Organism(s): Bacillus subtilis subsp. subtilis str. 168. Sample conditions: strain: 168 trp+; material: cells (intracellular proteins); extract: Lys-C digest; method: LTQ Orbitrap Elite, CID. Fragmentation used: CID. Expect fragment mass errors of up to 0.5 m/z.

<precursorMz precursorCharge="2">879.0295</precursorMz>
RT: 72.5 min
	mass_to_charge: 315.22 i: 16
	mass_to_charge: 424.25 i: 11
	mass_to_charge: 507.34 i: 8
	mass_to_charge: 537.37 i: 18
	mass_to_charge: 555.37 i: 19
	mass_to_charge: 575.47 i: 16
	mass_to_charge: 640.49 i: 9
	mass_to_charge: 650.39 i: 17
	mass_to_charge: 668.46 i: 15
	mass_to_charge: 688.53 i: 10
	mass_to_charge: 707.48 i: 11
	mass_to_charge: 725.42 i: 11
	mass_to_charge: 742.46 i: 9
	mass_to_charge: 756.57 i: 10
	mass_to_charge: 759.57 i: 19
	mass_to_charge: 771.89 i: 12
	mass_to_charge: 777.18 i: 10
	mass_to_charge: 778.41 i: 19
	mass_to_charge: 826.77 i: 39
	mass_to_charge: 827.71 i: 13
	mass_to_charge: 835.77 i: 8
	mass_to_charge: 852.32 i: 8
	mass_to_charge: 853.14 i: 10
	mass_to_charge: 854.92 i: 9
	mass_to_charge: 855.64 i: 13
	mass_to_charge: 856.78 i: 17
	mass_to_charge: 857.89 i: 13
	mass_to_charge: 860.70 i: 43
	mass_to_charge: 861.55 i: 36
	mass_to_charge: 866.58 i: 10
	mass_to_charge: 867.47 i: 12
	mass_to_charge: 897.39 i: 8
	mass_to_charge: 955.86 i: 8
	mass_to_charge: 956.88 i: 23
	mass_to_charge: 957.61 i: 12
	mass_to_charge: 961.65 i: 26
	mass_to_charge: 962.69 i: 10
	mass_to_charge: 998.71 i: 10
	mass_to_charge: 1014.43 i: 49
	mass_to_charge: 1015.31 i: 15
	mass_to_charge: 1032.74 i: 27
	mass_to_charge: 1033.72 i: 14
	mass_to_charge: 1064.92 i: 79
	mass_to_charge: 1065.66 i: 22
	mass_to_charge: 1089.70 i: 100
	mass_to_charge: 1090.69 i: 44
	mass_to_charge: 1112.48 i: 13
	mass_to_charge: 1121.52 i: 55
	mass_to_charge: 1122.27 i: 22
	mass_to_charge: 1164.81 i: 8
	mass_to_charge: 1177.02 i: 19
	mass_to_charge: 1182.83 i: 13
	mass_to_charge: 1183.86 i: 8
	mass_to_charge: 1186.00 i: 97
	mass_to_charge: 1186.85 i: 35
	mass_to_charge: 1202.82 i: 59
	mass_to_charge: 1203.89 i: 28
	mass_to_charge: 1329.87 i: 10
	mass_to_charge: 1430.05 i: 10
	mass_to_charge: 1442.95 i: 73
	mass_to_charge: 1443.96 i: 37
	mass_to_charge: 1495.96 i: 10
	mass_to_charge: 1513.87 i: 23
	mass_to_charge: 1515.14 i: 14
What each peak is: 315.22 y3, 575.47 y5, 688.53 y6, 759.57 y7, 860.70 y8, 961.65 y9, 1032.74 y10, 1089.70 y11, 1202.82 y12, 1430.05 y15, 555.37 b6, 668.46 b7, 725.42 b8, 998.71 b11, 1182.83 b13, 1329.87 b14, 1442.95 b15, 1513.87 b16, 507.34 y10-H2O(2+), 424.25 b5-H2O, 537.37 b6-H2O, 707.48 b8-H2O, 1164.81 b13-H2O, 1495.96 b16-H2O, 640.49 a7, 962.69 y9 iso1, 1033.72 y10 iso1, 1090.69 y11 iso1, 1183.86 b13 iso1, 1203.89 y12 iso1, 1443.96 b15 iso1
Top hit: TLIGGIIGATTALFLAPK
Match confidence: 99%
Precursor mass error: -3.1 ppm | Intensity explained: 49% | Cleavages seen: 12 of 17 | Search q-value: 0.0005 | Observed mass: 1756.044 Da | Residues the ladder does not order: T1-I3, G4-I6, P17-K18